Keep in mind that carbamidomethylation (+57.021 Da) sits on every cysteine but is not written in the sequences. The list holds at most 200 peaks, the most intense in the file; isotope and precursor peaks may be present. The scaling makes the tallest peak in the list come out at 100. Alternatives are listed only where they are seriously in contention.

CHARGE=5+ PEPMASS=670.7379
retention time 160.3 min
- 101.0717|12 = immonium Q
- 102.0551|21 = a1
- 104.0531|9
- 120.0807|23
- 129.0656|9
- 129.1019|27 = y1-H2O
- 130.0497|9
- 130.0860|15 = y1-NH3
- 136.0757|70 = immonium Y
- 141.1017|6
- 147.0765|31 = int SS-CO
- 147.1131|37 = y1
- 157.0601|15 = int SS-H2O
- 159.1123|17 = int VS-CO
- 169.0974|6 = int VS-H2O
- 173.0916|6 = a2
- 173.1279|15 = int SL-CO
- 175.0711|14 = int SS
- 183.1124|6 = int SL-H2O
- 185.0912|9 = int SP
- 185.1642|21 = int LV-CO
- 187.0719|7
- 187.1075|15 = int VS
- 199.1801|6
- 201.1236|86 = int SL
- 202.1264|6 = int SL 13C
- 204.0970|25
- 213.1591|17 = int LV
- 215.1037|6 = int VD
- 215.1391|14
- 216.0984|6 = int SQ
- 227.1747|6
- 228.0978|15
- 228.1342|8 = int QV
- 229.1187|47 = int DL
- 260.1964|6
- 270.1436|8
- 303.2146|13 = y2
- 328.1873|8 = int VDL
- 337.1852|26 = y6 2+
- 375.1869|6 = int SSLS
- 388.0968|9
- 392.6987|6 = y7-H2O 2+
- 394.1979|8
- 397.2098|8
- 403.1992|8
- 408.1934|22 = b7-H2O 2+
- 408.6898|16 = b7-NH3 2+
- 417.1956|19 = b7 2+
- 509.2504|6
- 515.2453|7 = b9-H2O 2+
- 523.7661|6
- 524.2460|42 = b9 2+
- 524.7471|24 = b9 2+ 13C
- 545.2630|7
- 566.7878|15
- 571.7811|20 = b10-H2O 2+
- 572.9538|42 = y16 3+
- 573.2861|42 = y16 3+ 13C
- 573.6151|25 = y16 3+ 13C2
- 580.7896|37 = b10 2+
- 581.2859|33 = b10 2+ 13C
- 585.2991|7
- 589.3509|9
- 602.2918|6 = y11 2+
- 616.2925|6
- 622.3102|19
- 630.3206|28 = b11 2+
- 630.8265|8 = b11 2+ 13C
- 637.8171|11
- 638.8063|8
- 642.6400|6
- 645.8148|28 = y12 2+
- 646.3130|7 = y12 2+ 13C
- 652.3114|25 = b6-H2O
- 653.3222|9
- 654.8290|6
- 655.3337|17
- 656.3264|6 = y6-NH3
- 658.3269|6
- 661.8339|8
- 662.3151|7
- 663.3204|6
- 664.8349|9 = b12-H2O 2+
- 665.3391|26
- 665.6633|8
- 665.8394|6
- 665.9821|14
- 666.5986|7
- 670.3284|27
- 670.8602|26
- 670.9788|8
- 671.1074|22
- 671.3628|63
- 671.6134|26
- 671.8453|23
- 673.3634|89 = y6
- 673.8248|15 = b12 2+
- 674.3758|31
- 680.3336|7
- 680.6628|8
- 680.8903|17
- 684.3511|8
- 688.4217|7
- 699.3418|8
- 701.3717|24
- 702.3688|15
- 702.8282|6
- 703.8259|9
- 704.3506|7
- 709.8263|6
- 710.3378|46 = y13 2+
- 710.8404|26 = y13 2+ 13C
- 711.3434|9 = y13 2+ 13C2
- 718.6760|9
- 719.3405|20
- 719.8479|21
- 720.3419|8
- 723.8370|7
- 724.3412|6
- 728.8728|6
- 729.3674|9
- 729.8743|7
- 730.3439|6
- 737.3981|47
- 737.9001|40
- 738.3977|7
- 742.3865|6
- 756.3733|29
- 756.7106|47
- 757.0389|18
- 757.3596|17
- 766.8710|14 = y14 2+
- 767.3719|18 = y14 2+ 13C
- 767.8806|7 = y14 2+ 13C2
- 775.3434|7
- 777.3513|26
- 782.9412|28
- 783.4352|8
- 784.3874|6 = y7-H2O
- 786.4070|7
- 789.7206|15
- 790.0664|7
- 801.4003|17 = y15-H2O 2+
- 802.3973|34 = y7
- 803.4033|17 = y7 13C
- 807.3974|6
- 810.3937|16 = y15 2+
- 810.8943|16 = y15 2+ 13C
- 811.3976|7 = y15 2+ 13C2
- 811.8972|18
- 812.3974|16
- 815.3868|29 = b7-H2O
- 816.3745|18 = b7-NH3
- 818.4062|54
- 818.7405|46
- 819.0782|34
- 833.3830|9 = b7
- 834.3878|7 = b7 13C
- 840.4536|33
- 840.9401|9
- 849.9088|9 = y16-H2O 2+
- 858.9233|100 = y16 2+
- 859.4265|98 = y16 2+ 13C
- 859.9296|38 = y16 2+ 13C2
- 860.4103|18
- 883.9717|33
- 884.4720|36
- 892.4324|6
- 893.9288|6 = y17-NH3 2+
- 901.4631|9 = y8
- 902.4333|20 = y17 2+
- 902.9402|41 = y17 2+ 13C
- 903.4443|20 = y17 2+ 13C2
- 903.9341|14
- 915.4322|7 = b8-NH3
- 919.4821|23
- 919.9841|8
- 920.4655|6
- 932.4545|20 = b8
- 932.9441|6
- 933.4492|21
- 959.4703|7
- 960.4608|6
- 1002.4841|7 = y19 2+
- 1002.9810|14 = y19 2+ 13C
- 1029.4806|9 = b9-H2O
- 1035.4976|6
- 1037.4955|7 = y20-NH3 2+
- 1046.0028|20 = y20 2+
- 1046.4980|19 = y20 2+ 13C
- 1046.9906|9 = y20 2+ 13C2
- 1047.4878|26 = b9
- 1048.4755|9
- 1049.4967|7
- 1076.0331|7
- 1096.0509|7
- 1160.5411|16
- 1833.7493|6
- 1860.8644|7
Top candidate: EAARQNYVDLVSSLSPSLESSSQVEPGTDRK
Confidence in the match: very strong, 99%
PTMs: none
Chemical formula: C140H229N41O54
Theoretical neutral mass: 3348.6434 Da
Bonds covered: 18 of 30

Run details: The sample is from Homo sapiens. Sample conditions: material: colorectal tissue, microdissected cells (FFPE); clinical group: adenoma. The digestion used trypsin. Fragmentation used: HCD.